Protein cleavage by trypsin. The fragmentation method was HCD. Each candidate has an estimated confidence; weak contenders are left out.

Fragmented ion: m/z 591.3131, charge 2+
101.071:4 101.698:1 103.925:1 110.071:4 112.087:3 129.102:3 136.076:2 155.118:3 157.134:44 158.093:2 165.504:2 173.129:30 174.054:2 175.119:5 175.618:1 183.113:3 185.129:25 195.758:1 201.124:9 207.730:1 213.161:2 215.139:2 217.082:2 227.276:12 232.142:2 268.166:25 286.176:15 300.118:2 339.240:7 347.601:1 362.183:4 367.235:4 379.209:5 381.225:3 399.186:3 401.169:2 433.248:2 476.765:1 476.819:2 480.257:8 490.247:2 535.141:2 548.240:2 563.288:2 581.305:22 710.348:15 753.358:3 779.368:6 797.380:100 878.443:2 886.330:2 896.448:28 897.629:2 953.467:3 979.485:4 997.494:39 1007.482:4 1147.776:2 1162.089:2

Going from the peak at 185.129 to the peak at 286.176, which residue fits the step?
Difference 101.047, in line with threonine (T) (residue mass 101.048).

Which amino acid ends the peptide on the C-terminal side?
The residue is arginine (R).

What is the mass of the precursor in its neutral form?
M = (m/z − 1.00728) × 2 = 1180.612 Da.

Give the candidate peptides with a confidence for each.
ALTVSETTFGR (confident, 99%)

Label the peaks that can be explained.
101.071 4 none
101.698 1 none
103.925 1 none
110.071 4 none
112.087 3 imm(R-NH3)
129.102 3 none
136.076 2 none
155.118 3 none
157.134 44 a2+
158.093 2 y1-NH3+
165.504 2 none
173.129 30 int(TV-CO)
174.054 2 none
175.119 5 y1+
175.618 1 none
183.113 3 int(TV-H2O)
185.129 25 b2+
195.758 1 none
201.124 9 int(TV)
207.730 1 none
213.161 2 none
215.139 2 int(LT)
217.082 2 int(SE)
227.276 12 none
232.142 2 y2+
268.166 25 b3-H2O+
286.176 15 b3+
300.118 2 none
339.240 7 none
347.601 1 none
362.183 4 y3-NH3+
367.235 4 b4-H2O+
379.209 5 y3+
381.225 3 none
399.186 3 none
401.169 2 none
433.248 2 none
476.765 1 none
476.819 2 none
480.257 8 y4+
490.247 2 y9-H2O++
535.141 2 none
548.240 2 none
563.288 2 none
581.305 22 y5+
710.348 15 y6+
753.358 3 none
779.368 6 y7-H2O+
797.380 100 y7+
878.443 2 y8-H2O+
886.330 2 none
896.448 28 y8+
897.629 2 none
953.467 3 none
979.485 4 y9-H2O+
997.494 39 y9+
1007.482 4 none
1147.776 2 none
1162.089 2 none

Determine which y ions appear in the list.
y1, y2, y3, y4, y5, y6, y7, y8 and y9.

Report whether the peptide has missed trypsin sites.
Zero missed sites.

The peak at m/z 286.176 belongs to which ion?
The ion observed at m/z 286.176 is b3+. It represents the first 3 residues (ALT), charge 1+.

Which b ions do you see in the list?
b2 and b3.